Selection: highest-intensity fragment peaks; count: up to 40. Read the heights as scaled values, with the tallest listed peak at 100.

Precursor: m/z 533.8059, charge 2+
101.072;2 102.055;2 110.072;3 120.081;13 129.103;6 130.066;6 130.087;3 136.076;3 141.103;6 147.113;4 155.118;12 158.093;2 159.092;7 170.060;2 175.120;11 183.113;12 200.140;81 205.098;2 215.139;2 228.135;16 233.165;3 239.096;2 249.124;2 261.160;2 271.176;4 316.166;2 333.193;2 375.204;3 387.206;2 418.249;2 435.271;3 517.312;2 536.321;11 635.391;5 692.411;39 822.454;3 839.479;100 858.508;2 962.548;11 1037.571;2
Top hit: NIFGVTFLR - 99%
PTMs: none | Molecular formula: C51H79N13O12 | Precursor mass error: +0.1 ppm | Explained intensity: 76% | Bond coverage: 6 of 8 | Protein match: Argonaute-like protein (Tb10.406.0020, Q389P5)
Fragment annotation:
101.072;2(unknown) 102.055;2(unknown) 110.072;3(unknown) 120.081;13(imm. F) 129.103;6(unknown) 130.066;6(unknown) 130.087;3(unknown) 136.076;3(unknown) 141.103;6(unknown) 147.113;4(unknown) 155.118;12(unknown) 158.093;2(y1-NH3+) 159.092;7(unknown) 170.060;2(unknown) 175.120;11(y1+) 183.113;12(unknown) 200.140;81(a2+) 205.098;2(internal-FG) 215.139;2(unknown) 228.135;16(b2+) 233.165;3(internal-IF-CO) 239.096;2(unknown) 249.124;2(internal-TF) 261.160;2(internal-IF) 271.176;4(y2-NH3+) 316.166;2(unknown) 333.193;2(unknown) 375.204;3(b3+) 387.206;2(unknown) 418.249;2(y3-NH3+) 435.271;3(y3+) 517.312;2(unknown) 536.321;11(y4+) 635.391;5(y5+) 692.411;39(y6+) 822.454;3(y7-NH3+) 839.479;100(y7+) 858.508;2(unknown) 962.548;11(unknown) 1037.571;2(unknown)

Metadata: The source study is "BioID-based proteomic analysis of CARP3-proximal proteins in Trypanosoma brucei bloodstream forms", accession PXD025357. Sample organism: Trypanosoma brucei. Recorded for this sample: material: cells; time: bloodstream form. Protein digestion was performed with trypsin. Source instrument: Q Exactive. Peaks come from MaxQuant's processed lists, in which most multiply charged fragments are given as 1+.